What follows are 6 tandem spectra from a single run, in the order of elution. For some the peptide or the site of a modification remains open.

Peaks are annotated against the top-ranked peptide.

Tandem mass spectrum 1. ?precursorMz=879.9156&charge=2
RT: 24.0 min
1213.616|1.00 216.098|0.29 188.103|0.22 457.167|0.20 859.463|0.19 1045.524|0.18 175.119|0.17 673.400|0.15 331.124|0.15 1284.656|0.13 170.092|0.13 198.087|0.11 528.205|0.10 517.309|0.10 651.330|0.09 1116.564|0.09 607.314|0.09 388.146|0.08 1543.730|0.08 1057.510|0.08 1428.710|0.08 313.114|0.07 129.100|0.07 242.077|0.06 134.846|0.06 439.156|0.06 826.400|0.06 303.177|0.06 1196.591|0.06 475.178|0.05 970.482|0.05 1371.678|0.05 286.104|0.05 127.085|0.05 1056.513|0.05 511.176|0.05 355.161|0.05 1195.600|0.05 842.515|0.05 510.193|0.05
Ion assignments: [(175.12, "y_1"), (188.10, "a_2"), (198.09, "b_2-H2O"), (216.10, "b_2"), (303.18, "y_2"), (313.11, "b_3-H2O"), (331.12, "b_3"), (355.16, "int. PAGE"), (388.15, "b_4"), (457.17, "b_5-H2O"), (475.18, "b_5"), (517.31, "y_4"), (528.21, "b_6-H2O"), (607.31, "y_12 2+"), (673.40, "y_6"), (859.46, "y_8"), (1045.52, "y_10"), (1116.56, "y_11"), (1195.60, "y_12-H2O"), (1196.59, "y_12-NH3"), (1213.62, "y_12"), (1284.66, "y_13"), (1371.68, "y_14"), (1428.71, "y_15"), (1543.73, "y_16")]
Rank 1: [Carbamidomethyl]-SADGSAPAGEGEGVTLQR
How sure: likely
Measured neutral mass: 1757.817 Da

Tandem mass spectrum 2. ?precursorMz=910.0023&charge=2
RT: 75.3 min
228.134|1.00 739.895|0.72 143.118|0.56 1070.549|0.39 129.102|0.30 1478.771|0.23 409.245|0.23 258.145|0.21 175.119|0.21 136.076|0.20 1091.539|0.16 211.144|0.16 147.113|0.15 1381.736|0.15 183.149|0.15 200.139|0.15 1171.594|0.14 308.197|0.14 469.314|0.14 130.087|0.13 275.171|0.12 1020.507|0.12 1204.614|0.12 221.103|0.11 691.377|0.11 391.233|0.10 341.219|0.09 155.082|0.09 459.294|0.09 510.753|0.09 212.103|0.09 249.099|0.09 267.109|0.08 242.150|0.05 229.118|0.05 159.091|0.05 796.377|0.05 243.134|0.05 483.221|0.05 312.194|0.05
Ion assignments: [(129.10, "y_1-H2O"), (130.09, "y_1-NH3"), (143.12, "a_1"), (147.11, "y_1"), (183.15, "int. LP-CO"), (200.14, "a_2"), (211.14, "int. LP"), (228.13, "b_2"), (242.15, "int. LQ"), (258.15, "y_2-NH3"), (275.17, "y_2"), (308.20, "int. LPP"), (312.19, "int. PLT"), (341.22, "b_3"), (409.25, "int. PPLT"), (459.29, "y_4"), (483.22, "int. PEQQ"), (691.38, "y_12 2+"), (739.90, "y_13 2+"), (1070.55, "y_9"), (1171.59, "y_10"), (1381.74, "y_12"), (1478.77, "y_13")]
Rank 1: [Carbamidomethyl]-LGLPPLTPEQQEALQK
How sure: likely
Measured neutral mass: 1817.990 Da

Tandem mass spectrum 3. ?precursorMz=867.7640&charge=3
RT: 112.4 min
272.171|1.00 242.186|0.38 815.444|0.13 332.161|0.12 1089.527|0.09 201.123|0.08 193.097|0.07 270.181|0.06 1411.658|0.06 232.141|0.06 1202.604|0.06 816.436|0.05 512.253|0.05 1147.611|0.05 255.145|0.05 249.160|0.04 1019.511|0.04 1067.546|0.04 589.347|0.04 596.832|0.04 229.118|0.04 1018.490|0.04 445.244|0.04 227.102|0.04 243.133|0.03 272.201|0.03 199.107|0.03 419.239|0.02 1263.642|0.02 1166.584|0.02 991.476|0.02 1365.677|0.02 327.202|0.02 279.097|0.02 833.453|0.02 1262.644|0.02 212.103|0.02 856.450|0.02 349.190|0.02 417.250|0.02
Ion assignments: [(201.12, "int. DL-CO"), (229.12, "int. DL"), (242.19, "a_2"), (243.13, "int. IE"), (255.15, "y_2-NH3"), (270.18, "b_2"), (272.17, "y_2"), (279.10, "int. YD"), (327.20, "b_3"), (856.45, "y_7"), (1019.51, "y_8"), (1147.61, "y_9"), (1262.64, "y_10"), (1263.64, "y_10 isotope")]
Rank 1: [Carbamidomethyl]-VLGTEDLYDYIDKYNIELDPR
How sure: possible
Measured neutral mass: 2600.270 Da

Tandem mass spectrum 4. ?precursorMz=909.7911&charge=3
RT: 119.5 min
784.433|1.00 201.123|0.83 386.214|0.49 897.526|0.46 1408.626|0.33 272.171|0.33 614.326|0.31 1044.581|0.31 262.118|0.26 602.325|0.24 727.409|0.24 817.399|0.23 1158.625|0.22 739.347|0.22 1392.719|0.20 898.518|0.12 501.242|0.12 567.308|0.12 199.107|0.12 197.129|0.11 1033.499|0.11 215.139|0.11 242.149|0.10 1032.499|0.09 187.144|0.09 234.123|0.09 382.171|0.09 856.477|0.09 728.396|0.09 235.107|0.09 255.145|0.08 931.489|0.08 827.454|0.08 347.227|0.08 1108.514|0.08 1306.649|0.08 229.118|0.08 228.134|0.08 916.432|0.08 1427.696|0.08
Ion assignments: [(201.12, "b_2"), (229.12, "int. IN[Deamidated]"), (234.12, "int. FN-CO"), (235.11, "int. SF"), (255.15, "y_2-NH3"), (262.12, "int. FN"), (272.17, "y_2"), (386.21, "y_3"), (501.24, "y_4"), (614.33, "y_5"), (727.41, "y_6"), (728.40, "b_7"), (784.43, "y_7"), (1044.58, "y_9"), (1158.63, "y_10"), (1392.72, "y_12")]
Rank 1: TVVNGKEC[Carbamidomethyl]IN[Deamidated]FASFNFLGLLDNPR at M+1
How sure: possible
Next best: TVVN[Deamidated]GKEC[Carbamidomethyl]INFASFNFLGLLDNPR at M+1, unlikely; TVVNGKEC[Carbamidomethyl]INFASFNFLGLLDNPR at M+2, unlikely
The extra dalton could be deamidation or an isotope peak.
Protein: Serine palmitoyltransferase 1 (SPTLC1, O15269) | Measured neutral mass: 2726.351 Da (M+1 peak)

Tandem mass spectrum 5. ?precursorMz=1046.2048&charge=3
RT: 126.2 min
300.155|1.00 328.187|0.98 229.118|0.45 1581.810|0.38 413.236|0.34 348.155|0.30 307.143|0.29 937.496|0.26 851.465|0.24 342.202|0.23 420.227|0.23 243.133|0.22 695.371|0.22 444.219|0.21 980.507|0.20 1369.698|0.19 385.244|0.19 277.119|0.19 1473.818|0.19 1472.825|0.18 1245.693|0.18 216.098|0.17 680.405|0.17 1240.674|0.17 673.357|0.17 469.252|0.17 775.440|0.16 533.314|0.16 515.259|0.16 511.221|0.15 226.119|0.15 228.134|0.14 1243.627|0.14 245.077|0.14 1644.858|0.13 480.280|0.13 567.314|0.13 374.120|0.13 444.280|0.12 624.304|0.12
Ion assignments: [(300.16, "b_3"), (307.14, "y_2"), (342.20, "int. LDL"), (374.12, "int. DEE"), (385.24, "a_4"), (413.24, "b_4"), (420.23, "y_3"), (533.31, "y_4"), (775.44, "y_6"), (1245.69, "y_10"), (1472.83, "y_12"), (1473.82, "y_12 isotope")]
Rank 1: ALDLLEYIDEEEDININDLKLEILC[Carbamidomethyl]K at M+3
How sure: likely
Next best: ALDLLEYIDEEEDIN[Deamidated]INDLKLEILC[Carbamidomethyl]K at M+2, unlikely
The extra dalton could be deamidation or an isotope peak.
Protein: Nuclear pore complex protein Nup133 (NUP133, Q8WUM0) | Measured neutral mass: 3135.593 Da (M+3 peak)

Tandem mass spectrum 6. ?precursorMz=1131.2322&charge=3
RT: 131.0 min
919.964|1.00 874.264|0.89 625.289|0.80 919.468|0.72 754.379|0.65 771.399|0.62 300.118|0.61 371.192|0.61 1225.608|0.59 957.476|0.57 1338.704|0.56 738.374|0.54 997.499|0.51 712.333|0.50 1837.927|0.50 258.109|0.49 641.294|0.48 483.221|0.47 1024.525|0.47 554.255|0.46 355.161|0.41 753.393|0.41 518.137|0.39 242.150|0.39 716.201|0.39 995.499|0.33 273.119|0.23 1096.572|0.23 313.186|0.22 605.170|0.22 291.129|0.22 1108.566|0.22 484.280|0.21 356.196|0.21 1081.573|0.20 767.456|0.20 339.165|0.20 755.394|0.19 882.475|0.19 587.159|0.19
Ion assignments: [(242.15, "int. AVA"), (300.12, "int. PSD"), (518.14, "b_4"), (587.16, "b_5-H2O"), (605.17, "b_5"), (716.20, "b_6-H2O"), (767.46, "y_7"), (874.26, "b_8-H2O"), (882.48, "y_8"), (919.47, "y_17 2+"), (919.96, "y_17 2+ isotope"), (997.50, "y_9"), (1024.53, "y_19 2+"), (1096.57, "y_10"), (1225.61, "y_11"), (1338.70, "y_12"), (1837.93, "y_17")]
Rank 1: C[Pyro-carbamidomethyl]VC[Carbamidomethyl]DSETGLLLLPLPSDTVLEVDDHTAVALR
How sure: possible
Measured neutral mass: 3390.675 Da

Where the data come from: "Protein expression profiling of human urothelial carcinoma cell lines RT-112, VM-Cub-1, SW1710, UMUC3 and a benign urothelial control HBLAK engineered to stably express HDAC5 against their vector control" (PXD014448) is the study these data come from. This sample is of Homo sapiens origin. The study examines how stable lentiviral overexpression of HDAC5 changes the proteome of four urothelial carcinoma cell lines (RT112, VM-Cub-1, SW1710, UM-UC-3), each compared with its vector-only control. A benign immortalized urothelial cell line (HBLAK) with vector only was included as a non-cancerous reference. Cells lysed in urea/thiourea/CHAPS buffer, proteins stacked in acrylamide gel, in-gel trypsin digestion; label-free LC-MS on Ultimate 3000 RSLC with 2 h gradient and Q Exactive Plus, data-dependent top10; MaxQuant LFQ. Experimental condition: strain: VM-CUB-1; material: cultured cells; genotype: empty vector control; health: urothelial carcinoma; medium: DMEM GlutaMAX with 10% fetal calf serum. The enzyme used for digestion was trypsin. The fragmentation method was HCD.